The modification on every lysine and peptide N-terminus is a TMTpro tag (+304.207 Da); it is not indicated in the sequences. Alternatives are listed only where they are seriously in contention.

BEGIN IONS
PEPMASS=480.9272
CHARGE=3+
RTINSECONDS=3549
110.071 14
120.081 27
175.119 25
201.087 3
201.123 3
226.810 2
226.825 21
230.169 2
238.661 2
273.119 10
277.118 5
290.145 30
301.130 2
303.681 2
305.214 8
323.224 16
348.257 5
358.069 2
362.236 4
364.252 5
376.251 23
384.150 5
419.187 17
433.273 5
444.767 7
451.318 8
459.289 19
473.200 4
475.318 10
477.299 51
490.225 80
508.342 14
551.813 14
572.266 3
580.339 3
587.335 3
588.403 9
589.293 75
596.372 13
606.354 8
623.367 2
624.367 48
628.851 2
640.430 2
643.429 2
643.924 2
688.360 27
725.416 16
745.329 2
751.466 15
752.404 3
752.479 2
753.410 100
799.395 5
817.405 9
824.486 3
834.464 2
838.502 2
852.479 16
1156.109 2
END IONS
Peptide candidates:
  ATFEVVAEDR - 99%
Chemical formula: C57[13C]7H102N14[15N]2O21; Monoisotopic mass: 1439.7581 Da; Explained intensity: 77%; Bonds covered: 9 of 9; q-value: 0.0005; Neutral mass: 1439.760 Da; Order not fixed by the main ion series: none
Fragment annotation:
- b4, 753.410
- y4, 490.225
- y5, 589.293
- b2, 477.299
- b3, 624.367
- y2, 290.145
- y6, 688.360
- imm. F, 120.081
- y1, 175.119
- b1, 376.251
- b2-H2O, 459.289
- y3, 419.187
- b5, 852.479
- a4, 725.416
- a3, 596.372
- y2-NH3, 273.119
- y7, 817.405
- whole tag, 305.214
- b3-H2O, 606.354
- internal-FE, 277.118
- y7-H2O, 799.395
- a1, 348.257
- y4-NH3, 473.200
- internal-AE, 201.087
- y5-NH3, 572.266
- a5, 824.486
- b5-H2O, 834.464

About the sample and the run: Organism: Bdellovibrio bacteriovorus HD100. The sample: strain: HD100 and K-12 MG1655; material: cell pellet; genotype: wild type; medium: Ca/HEPES buffer. Proteins were proteolysed with trypsin. Instrument for these spectra: Orbitrap Fusion Lumos.